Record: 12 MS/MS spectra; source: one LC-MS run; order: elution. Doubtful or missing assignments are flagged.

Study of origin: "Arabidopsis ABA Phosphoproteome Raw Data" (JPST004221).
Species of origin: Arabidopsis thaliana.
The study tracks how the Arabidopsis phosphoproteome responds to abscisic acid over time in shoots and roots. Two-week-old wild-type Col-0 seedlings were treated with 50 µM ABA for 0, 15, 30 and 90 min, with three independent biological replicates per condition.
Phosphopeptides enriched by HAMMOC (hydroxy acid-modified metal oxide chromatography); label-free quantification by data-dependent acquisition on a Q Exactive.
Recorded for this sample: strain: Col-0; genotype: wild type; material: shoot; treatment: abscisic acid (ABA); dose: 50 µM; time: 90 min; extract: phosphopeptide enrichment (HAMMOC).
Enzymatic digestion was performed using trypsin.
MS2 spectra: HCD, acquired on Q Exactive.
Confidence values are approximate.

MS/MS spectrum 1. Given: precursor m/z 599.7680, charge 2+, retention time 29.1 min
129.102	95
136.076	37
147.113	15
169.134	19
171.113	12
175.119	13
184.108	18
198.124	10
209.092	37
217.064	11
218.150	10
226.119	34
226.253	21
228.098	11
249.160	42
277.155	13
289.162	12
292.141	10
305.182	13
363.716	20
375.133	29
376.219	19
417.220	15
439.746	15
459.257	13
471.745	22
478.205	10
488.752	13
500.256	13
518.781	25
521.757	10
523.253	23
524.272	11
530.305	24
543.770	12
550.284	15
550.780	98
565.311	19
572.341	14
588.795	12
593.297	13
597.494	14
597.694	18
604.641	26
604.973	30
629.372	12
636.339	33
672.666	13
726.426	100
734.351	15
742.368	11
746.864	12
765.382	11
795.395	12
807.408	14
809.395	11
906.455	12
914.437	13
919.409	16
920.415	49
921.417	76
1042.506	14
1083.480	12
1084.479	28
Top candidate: TGS(ph)M(ox)PVLQNR
Chance of being right: 98%
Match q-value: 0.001 | Order not shown by the fragments: T1-M4
Fragment ions: y1 (175.119), y2 (289.162), y3 (417.220), y4 (530.305), y5 (629.372), y6 (726.426), y6++ (363.716), y8-H3PO4++ (471.745), y9-H3PO4++ (500.256), b3-H3PO4 (228.098), b4-H3PO4 (375.133), p-H3PO4++ (550.780)

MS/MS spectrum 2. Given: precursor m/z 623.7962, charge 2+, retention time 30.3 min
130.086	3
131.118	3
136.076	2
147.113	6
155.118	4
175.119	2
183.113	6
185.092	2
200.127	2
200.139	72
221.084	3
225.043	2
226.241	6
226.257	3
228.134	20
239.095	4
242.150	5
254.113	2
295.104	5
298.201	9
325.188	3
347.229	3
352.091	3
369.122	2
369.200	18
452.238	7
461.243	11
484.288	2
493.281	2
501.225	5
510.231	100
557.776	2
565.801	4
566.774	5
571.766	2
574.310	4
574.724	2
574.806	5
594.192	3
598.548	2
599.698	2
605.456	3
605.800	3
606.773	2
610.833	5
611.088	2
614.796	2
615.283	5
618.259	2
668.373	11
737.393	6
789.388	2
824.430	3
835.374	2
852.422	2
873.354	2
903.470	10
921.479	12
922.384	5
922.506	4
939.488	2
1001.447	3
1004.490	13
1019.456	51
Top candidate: NLPSS(ph)PSHSIK
Chance of being right: 98%
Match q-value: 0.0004 | Order not shown by the fragments: P6-S7, S9-I10
Fragment ions: y1 (147.113), y3 (347.229), y4 (484.288), y6 (668.373), y7 (835.374), y9 (1019.456), y9++ (510.231), y10++ (566.774), b2 (228.134), b3 (325.188), y1-NH3 (130.086), y7-H3PO4 (737.393), y7-H3PO4++ (369.200), y8-H3PO4 (824.430), y9-H3PO4 (921.479), y9-H2O (1001.447), y9-H3PO4++ (461.243), y9-H2O++ (501.225), a2 (200.139), p-H3PO4++ (574.806), p-H2O++ (614.796), p-NH3++ (615.283), internal PS (185.092), internal PSS(ph) (352.091)

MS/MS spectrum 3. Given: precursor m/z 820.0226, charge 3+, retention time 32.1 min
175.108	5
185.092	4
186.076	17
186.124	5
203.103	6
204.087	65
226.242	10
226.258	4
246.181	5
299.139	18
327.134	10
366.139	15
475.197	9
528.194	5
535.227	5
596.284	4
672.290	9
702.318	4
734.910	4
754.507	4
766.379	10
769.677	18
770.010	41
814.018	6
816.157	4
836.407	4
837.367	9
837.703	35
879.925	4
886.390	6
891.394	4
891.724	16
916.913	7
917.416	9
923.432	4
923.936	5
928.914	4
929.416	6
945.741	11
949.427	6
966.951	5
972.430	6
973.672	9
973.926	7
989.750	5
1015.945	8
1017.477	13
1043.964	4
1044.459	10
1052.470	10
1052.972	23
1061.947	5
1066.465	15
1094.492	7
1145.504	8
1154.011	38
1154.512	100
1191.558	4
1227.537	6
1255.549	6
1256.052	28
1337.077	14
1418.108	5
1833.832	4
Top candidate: YYTSSSAS(ph)PSRPSSSSASAASPSR
Chance of being right: 85%
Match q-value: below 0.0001 | Order not shown by the fragments: S6-S8, P9-R11, P12-R24
Fragment ions: y13 (1191.558), y13++ (596.284), y16++ (766.379), y19++ (928.914), y20++ (972.430), y21++ (1015.945), y22++ (1066.465), b2 (327.134), y18-H3PO4++ (836.407), y19-H3PO4++ (879.925), y20-H3PO4++ (923.432), y21-H3PO4++ (966.951), y22-H3PO4++ (1017.477), a2 (299.139), p-H2O+++ (814.018), y20-H3PO4++ isotope (923.936), y19++ isotope (929.416)

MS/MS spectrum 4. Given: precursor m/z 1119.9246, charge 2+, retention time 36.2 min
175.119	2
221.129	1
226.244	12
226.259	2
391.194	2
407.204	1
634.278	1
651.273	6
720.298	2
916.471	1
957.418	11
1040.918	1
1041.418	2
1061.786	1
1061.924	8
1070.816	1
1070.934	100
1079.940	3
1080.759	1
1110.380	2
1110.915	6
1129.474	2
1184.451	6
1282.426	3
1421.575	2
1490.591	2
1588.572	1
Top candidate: SYREDS(ph)YEGDHWNESER
Chance of being right: 99%
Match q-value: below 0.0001 | Order not shown by the fragments: S1-R3, E4-D5, Y7-E8, G9-D10, H11-W12, N13-E14, S15-E16
Fragment ions: y1 (175.119), y3 (391.194), y5 (634.278), y7 (957.418), y9 (1129.474), y11 (1421.575), y12 (1588.572), b3 (407.204), b5 (651.273), b8 (1110.380), b10 (1282.426), y12-H3PO4 (1490.591), b6-H3PO4 (720.298), b10-H3PO4 (1184.451), p-H3PO4++ (1070.934), p-H2O++ (1110.915)

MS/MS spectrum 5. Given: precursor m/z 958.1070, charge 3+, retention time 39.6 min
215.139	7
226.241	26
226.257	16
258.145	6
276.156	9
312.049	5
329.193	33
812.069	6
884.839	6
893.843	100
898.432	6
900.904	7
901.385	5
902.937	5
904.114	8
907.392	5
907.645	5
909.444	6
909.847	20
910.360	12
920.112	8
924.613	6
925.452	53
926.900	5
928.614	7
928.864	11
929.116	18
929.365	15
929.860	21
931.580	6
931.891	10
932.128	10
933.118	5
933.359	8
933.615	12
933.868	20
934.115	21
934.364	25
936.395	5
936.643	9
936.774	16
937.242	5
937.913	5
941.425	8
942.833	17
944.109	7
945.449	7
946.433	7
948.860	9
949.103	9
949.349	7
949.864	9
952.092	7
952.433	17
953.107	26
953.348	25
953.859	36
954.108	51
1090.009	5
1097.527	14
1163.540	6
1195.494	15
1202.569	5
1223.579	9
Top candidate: KSQVQESVSNDTM(ox)VKPDSSTTPT(ph)PGR
Chance of being right: 15%
Next best: KSQVQESVSNDTM(ox)VKPDSSTT(ph)PTPGR (prob. 15%); KSQVQESVSNDTM(ox)VKPDS(ph)STTPTPGR (prob. 10%); KSQVQESVSNDTM(ox)VKPDSS(ph)TTPTPGR (prob. 10%)
Fragment ions for the first candidate: y3 (329.193), y11 (1195.494), b11 (1202.569), b17++ (945.449), y11-H3PO4 (1097.527), y17-H2O++ (941.425), b23-H3PO4++ (1223.579), p-H3PO4+++ (925.452), p-CH4SO+++ (936.774), p-H2O+++ (952.092), p-NH3+++ (952.433)

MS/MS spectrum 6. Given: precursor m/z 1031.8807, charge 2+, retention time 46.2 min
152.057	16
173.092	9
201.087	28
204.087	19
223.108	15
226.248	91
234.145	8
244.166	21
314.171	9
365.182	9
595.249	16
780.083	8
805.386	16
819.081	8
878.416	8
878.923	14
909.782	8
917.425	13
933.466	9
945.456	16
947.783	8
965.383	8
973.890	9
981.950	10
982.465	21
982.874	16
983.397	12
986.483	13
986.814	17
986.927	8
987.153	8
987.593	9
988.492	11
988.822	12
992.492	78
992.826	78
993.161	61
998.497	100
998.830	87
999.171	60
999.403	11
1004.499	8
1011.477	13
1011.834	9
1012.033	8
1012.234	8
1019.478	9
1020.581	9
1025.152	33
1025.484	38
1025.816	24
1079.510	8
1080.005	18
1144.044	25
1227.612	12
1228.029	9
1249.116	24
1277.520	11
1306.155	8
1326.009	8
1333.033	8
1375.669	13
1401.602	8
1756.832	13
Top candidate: SKSEVDEAVS(ph)EEEAEDDD
Chance of being right: 60%
Fragment ions: b9 (945.456), b13-H3PO4 (1401.602), p-H3PO4++ (982.874)

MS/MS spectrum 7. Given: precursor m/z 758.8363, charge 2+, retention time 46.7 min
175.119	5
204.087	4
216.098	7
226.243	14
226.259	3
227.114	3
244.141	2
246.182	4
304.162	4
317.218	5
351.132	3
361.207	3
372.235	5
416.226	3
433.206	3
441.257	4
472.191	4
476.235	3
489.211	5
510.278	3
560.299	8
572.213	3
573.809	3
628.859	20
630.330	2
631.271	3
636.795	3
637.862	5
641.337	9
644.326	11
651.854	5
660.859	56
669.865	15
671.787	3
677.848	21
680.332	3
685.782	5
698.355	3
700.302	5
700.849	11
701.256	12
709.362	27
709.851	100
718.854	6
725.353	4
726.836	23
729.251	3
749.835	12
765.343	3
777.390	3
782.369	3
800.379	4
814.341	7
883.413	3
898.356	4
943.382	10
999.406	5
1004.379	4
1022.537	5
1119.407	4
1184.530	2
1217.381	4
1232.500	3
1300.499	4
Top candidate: SRKS(ph)S(ph)LSFM(ox)GIK
Chance of being right: 80%
Next best: SRKS(ph)SLS(ph)FM(ox)GIK (prob. 15%)
Fragment ions for the first candidate: y3 (317.218), y6 (698.355), b2 (244.141), b3 (372.235), b11++ (685.782), b2-NH3 (227.114), b4-H3PO4 (441.257), b11-H3PO4++ (636.795), p-H3PO4++ (709.851), p-CH4SO++ (726.836), p-H2O++ (749.835)

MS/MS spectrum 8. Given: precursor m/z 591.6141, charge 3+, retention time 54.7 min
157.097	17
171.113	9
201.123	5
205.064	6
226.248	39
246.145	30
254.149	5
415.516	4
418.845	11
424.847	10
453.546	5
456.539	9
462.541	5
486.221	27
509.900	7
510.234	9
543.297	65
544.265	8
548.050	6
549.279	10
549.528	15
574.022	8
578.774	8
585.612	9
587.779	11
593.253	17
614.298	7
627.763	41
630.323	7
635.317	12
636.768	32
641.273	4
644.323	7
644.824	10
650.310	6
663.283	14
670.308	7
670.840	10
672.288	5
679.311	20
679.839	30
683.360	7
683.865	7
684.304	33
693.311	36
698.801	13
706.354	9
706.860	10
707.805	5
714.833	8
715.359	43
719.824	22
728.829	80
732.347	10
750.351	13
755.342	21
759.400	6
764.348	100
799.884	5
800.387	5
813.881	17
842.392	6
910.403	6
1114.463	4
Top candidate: RSKS(ph)ELEGM(ox)ASIAAVGA
Chance of being right: 55%
Next best: RS(ph)KSELEGM(ox)ASIAAVGA (prob. 40%)
Fragment ions for the first candidate: y3 (246.145), b7 (910.403), b9 (1114.463), b10++ (593.253), b11++ (636.768), b12++ (693.311), b13++ (728.829), b14++ (764.348), b15++ (813.881), b16++ (842.392), b10-H3PO4++ (544.265), b11-H3PO4++ (587.779), b11-H2O++ (627.763), b12-H3PO4++ (644.323), b12-H2O++ (684.304), b13-H3PO4++ (679.839), b13-H2O++ (719.824), b14-H3PO4++ (715.359), b14-H2O++ (755.342), p-H2O+++ (585.612), internal VG (157.097), internal AV (171.113), internal SI (201.123), internal GM(ox) (205.064), b12-H3PO4++ isotope (644.824)

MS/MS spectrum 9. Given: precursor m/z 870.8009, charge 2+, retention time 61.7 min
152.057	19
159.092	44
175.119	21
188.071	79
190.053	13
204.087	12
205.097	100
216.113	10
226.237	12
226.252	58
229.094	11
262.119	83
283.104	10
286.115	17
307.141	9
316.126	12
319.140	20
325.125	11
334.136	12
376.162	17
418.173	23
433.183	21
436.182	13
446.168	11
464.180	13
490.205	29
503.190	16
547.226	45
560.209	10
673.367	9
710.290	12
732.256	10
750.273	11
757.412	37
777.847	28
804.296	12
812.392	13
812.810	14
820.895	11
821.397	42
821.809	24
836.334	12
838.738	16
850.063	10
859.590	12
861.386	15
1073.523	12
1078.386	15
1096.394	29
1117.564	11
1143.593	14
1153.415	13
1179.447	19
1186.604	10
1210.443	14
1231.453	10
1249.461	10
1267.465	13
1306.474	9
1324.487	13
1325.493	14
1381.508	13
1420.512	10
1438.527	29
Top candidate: EGGGYGGGDGGS(ph)YGGGGGGW
Chance of being right: 99%
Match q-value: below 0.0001 | Order not shown by the fragments: E1-Y5, G6-D9, G10-S12
Fragment ions: y1 (205.097), y2 (262.119), y3 (319.140), y4 (376.162), y5 (433.183), y6 (490.205), y7 (547.226), y8 (710.290), b5 (464.180), b9 (750.273), y10-H3PO4 (836.334), y15-H3PO4 (1179.447), b4-H2O (283.104), b5-H2O (446.168), b6-H2O (503.190), b7-H2O (560.209), b9-H2O (732.256), b13-H3PO4 (1096.394), b14-H3PO4 (1153.415), b15-H3PO4 (1210.443), b16-H3PO4 (1267.465), b17-H3PO4 (1324.487), b18-H3PO4 (1381.508), b19-H3PO4 (1438.527), a5 (436.182), p-H3PO4++ (821.809), internal GGGG (229.094), imm. W (159.092), b17-H3PO4 isotope (1325.493)

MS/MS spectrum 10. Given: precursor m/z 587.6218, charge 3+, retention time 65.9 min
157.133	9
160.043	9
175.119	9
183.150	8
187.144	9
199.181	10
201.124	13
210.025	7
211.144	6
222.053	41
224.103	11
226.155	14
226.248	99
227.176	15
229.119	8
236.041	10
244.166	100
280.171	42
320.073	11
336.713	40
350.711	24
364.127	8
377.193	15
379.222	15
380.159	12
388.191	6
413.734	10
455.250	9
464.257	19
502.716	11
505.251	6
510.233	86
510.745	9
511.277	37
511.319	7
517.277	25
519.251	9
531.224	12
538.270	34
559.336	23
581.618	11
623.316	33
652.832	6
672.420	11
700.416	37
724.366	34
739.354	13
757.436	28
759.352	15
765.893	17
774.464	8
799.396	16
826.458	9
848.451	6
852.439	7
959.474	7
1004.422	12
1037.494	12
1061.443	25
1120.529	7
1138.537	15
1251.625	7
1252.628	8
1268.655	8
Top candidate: S(ph)PTVHTGDSVIFRHK
Chance of being right: 20%
Next best: SPTVHTGDS(ph)VIFRHK (prob. 10%)
Fragment ions for the first candidate: b10 (1061.443), b10++ (531.224), b13++ (739.354), p-H2O+++ (581.618)

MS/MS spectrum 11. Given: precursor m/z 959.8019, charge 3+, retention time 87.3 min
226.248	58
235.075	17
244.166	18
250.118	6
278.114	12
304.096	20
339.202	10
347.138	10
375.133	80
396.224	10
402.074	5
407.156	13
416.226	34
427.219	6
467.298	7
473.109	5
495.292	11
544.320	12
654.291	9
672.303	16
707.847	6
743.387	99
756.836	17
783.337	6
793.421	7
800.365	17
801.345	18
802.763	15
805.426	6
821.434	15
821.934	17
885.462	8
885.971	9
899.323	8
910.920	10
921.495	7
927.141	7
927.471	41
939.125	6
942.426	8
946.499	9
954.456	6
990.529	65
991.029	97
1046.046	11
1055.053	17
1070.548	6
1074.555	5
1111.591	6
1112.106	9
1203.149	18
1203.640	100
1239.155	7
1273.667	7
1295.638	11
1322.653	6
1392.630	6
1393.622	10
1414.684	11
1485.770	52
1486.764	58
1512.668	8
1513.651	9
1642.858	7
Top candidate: SM(ox)S(ph)APSLQPLQGVPSGGLQSSEVKPSGR
Chance of being right: 75%
Next best: S(ph)M(ox)SAPSLQPLQGVPSGGLQSSEVKPSGR (prob. 15%)
Fragment ions for the first candidate: y4 (416.226), y5 (544.320), y9 (946.499), y10 (1074.555), y15 (1485.770), y15++ (743.387), y17++ (821.434), y18++ (885.462), y20++ (990.529), y24++ (1203.149), b2 (235.075), b3 (402.074), b4 (473.109), b13 (1392.630), y21-NH3++ (1046.046), b3-H3PO4 (304.096), b4-H3PO4 (375.133), b7-H3PO4 (672.303), b8-H3PO4 (800.365), p-H3PO4+++ (927.141), internal LQP (339.202), internal PLQG (396.224), internal PLQGV (495.292), y17++ isotope (821.934), y18++ isotope (885.971), y20++ isotope (991.029), b13 isotope (1393.622), y15 isotope (1486.764)

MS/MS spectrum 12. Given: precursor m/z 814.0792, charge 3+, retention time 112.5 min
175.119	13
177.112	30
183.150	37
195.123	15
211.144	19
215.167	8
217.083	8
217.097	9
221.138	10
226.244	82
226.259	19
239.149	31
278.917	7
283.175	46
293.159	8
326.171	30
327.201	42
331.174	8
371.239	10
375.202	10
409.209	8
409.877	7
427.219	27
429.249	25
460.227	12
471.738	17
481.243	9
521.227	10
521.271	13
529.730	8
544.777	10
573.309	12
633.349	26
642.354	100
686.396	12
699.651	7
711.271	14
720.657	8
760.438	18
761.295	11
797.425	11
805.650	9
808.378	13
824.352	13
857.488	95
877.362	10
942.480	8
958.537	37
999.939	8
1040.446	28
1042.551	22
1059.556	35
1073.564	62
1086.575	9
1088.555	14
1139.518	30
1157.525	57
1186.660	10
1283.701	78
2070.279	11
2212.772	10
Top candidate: KQAS(ph)SELFSVPIDTPPELVFR
Chance of being right: 55%
Next best: KQASS(ph)ELFSVPIDTPPELVFR (prob. 40%)
Fragment ions for the first candidate: y1 (175.119), y6 (760.438), y7 (857.488), y7++ (429.249), y8 (958.537), y9 (1073.564), y11 (1283.701), y11++ (642.354), b6 (711.271), b7 (824.352), b9++ (529.730), b10 (1157.525), y11-H2O++ (633.349), b2-H2O (239.149), b9-H2O (1040.446), b10-H3PO4 (1059.556), b10-H2O (1139.518), internal PI-CO (183.150), internal PI (211.144), internal SE (217.083), internal PID (326.171), internal PIDT (427.219)